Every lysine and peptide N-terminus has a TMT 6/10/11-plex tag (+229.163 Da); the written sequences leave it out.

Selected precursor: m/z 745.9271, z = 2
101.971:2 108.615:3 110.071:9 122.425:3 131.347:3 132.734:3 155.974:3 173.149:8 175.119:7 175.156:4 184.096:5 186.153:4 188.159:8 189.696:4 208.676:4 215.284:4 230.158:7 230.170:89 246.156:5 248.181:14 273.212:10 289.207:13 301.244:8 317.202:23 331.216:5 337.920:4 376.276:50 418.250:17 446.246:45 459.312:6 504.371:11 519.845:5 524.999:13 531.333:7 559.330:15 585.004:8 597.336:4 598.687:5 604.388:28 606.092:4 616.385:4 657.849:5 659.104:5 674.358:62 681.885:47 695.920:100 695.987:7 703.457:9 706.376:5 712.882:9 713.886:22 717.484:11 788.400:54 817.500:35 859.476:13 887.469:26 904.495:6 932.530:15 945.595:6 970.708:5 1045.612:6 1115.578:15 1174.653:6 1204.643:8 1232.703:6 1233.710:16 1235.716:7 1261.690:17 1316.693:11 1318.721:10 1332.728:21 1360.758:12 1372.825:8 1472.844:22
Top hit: TDLDQELAK (probable)
Elemental formula: C59[13C]8H113N13[15N]2O22
Calculated monoisotopic mass: 1489.8394 Da
Mass error: +0.2 ppm
Cleavages seen: 5 of 8
Measured neutral mass: 1489.840 Da
Explained peaks: y(1) = 376.276, y(5) = 817.500, y(6) = 932.530, y(7) = 1045.612, b(1) = 331.216, b(2) = 446.246, b(3) = 559.330, b(4) = 674.358, b(8) = 1115.578, a(2) = 418.250, a(3) = 531.333, whole tag = 230.170

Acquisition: organism=Canis lupus familiaris. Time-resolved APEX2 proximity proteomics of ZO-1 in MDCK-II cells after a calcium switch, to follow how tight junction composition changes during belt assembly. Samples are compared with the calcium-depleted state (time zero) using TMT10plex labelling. Conditions of this sample: strain: MDCK-II. The proteins were cleaved with trypsin. Acquisition was done on Orbitrap Fusion Lumos.